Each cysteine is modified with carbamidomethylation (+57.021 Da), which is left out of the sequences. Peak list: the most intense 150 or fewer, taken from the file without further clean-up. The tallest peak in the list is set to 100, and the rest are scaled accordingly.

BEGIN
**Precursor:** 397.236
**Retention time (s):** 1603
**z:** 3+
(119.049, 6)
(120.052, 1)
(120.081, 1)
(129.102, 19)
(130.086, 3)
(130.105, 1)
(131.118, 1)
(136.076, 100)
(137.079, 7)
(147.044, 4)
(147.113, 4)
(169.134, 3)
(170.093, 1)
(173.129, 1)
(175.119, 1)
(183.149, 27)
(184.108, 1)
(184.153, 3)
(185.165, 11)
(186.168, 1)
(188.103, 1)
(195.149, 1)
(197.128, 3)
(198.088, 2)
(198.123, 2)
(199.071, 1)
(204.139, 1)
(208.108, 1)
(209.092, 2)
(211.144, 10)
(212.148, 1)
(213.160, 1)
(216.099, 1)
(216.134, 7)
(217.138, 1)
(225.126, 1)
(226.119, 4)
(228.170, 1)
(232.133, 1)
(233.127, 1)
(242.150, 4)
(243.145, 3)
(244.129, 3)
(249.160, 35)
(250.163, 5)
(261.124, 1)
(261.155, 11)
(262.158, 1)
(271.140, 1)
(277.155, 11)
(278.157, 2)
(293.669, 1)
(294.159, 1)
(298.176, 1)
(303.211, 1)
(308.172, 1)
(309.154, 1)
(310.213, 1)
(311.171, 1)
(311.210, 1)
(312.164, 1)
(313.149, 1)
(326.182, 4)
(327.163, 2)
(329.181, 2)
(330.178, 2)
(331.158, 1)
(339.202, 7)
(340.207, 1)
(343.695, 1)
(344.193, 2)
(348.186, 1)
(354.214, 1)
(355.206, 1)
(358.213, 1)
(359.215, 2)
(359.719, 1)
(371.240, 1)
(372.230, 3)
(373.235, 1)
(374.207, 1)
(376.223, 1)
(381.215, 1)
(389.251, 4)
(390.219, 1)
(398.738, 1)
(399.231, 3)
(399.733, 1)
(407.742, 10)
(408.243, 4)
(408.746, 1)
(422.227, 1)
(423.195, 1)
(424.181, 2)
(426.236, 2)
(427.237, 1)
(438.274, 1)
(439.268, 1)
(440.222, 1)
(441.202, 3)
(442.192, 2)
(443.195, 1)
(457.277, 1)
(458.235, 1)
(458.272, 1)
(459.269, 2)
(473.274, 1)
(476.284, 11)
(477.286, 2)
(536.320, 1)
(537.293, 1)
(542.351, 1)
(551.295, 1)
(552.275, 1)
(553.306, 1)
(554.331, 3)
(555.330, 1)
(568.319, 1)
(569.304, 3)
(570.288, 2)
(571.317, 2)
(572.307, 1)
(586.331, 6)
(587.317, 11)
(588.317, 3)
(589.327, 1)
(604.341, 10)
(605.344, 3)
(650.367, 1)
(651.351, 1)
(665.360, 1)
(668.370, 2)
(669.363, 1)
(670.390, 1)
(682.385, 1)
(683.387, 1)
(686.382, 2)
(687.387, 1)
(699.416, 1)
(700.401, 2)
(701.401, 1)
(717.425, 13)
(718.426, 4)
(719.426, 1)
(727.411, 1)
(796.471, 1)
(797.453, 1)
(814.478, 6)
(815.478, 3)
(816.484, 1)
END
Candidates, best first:
  YLVPLQSKNK - 99%
Modified residues: none | Chemical formula: C55H92N14O15 | Explained intensity: 84% | Cleavages seen: 8 of 9
Ion assignments: y(1)-18 (129.102); y(1)-17 (130.086); y(1)-18 M+1 (130.105); Imm-Y (136.076); Imm-Y M+1 (137.079); y(1) (147.113); int VP-28 (169.134); int PL-28 (183.149); int PL-28 M+1 (184.153); int LV-28 (185.165); int LV-28 M+1 (186.168); int QS-28 (188.103); int VP (197.128); int QS-18 (198.088); int SK-18 (198.123); int PL (211.144); int PL M+1 (212.148); int LV (213.160); int QS (216.099); int SK (216.134); int SK M+1 (217.138); int LQ (242.150); y(2)-18 (243.145); y(2)-17 (244.129); a(2) (249.160); a(2) M+1 (250.163); y(2) (261.155); y(2) M+1 (262.158); b(2) (277.155); b(2) M+1 (278.157); y(5)-18(2+) (293.669); y(5)-17(2+) (294.159); int LVP (310.213); int LQS-18 (311.171); int SKN-18 (312.164); int QSK-18 (326.182); int LQS (329.181); int SKN (330.178); int PLQ (339.202); int PLQ M+1 (340.207); int QSK (344.193); b(3)-18 (358.213); y(6)(2+) (359.215); y(6)(2+) M+1 (359.719); y(3)-18 (371.240); b(3) (376.223); y(3) (389.251); y(7)-17(2+) (399.231); y(7)-17(2+) M+1 (399.733); y(7)(2+) (407.742); y(7)(2+) M+1 (408.243); y(7)(2+) M+2 (408.746); int PLQS (426.236); int PLQS M+1 (427.237); int VPLQ (438.274); y(8)(2+) (457.277); int QSKN (458.235); y(4)-18 (458.272); b(4) (473.274); y(4) (476.284); y(4) M+1 (477.286); int PLQSK (554.331); int PLQSK M+1 (555.330); y(5)-18 (586.331); y(5)-17 (587.317); y(5)-17 M+1 (588.317); y(5) (604.341); y(5) M+1 (605.344); int PLQSKN (668.370); y(6)-18 (699.416); y(6)-17 (700.401); y(6)-17 M+1 (701.401); y(6) (717.425); y(6) M+1 (718.426); y(6) M+2 (719.426); y(7)-18 (796.471); y(7)-17 (797.453); y(7) (814.478); y(7) M+1 (815.478); y(7) M+2 (816.484)

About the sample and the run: Fragmentation technique: HCD. Sample: chemically synthesised peptides.